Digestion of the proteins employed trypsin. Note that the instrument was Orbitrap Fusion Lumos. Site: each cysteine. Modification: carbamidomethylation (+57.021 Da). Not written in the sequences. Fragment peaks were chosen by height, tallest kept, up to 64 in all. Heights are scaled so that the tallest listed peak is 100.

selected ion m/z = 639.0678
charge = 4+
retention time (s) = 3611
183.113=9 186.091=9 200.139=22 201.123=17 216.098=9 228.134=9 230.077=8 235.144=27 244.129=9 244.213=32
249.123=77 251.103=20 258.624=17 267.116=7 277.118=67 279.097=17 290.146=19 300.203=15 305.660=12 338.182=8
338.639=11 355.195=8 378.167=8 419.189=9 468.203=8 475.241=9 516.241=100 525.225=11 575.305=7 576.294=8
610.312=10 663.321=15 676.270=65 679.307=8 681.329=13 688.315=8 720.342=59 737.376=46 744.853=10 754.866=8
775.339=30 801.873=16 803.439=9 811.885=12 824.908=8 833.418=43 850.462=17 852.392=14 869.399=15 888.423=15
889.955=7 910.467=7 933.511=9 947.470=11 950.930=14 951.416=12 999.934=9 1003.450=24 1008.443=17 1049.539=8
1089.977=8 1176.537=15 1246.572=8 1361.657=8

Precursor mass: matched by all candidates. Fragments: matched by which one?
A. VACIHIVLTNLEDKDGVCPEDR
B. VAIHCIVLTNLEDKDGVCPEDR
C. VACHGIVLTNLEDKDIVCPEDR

The answer is C. In terms of matched b and y ions, the counts are 8 for A, 8 for B and 20 for C.

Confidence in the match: near certain
Peak annotations: {"290.146": "y2 +DR", "419.189": "y3 +E", "516.241": "y4 +P", "258.624": "y4^2", "676.270": "y5 +C", "338.639": "y5^2", "775.339": "y6 +V", "888.423": "y7 +I", "1003.450": "y8 +D", "1246.572": "y10 +DK", "688.315": "y11^2 +E", "744.853": "y12^2 +L", "801.873": "y13^2 +N", "852.392": "y14^2 +T", "468.203": "b4", "525.225": "b5 +G", "737.376": "b7 +IV", "850.462": "b8 +L", "833.418": "b15^2", "889.955": "b16^2 +I", "679.307": "y11-H2O^2", "824.908": "b15-NH3^2", "200.139": "int. NL-CO", "216.098": "int. TN", "228.134": "int. NL", "244.129": "int. DK"}
Apparently also in the isolation window: FEVYDYDNFGKNDNLGSTHYR (4+, m/z 639.29): b2 277.118, y2 338.182, y3 475.241, y5 663.321, y6 720.342, y8 947.470, y10 1176.537, y12 1361.657